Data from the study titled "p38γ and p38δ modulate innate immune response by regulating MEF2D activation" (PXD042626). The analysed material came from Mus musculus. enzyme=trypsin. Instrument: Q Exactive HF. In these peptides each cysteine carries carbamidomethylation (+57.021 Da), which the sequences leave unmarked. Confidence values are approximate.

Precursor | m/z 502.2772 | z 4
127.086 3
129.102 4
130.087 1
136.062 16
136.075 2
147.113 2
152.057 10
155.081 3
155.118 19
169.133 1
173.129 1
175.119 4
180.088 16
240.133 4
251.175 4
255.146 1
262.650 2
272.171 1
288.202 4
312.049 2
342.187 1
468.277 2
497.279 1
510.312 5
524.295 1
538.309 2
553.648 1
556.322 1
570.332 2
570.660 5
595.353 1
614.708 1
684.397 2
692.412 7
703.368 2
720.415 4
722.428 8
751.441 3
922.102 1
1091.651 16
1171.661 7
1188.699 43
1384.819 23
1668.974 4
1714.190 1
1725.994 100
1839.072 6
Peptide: S[+79.9663]IGQRPVPGVGRPKPQPR [almost certain]
Formula: C84H145N30O25P | Monoisotopic mass: 2005.0735 Da | Explained intensity: 67% | Bond coverage: 11 of 17 | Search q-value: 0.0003 | Source protein: Myosin IF (Myo1f, Q8CG29) | Residues: 1023-1040 | Precursor neutral mass: 2005.080 Da | Residues whose order the peaks leave open: Q4-R5, P6-V7, G9-V10, G11-R12, P13-K14, P15-Q16
Labelled peaks: {"1725.994": "y16", "1188.699": "y11", "1384.819": "y13", "1091.651": "y10", "722.428": "y6", "1171.661": "y11-NH3", "1839.072": "y17", "1668.974": "y15", "175.119": "y1", "720.415": "b7-H3PO4", "240.133": "b3-H3PO4", "127.086": "int. PG-CO", "155.081": "int. PG", "468.277": "y8(2+)", "684.397": "y13-NH3(2+)", "262.650": "b5-H3PO4(2+)", "524.295": "b5-H3PO4", "272.171": "y2", "342.187": "int. GQR", "255.146": "y2-NH3", "497.279": "y4"}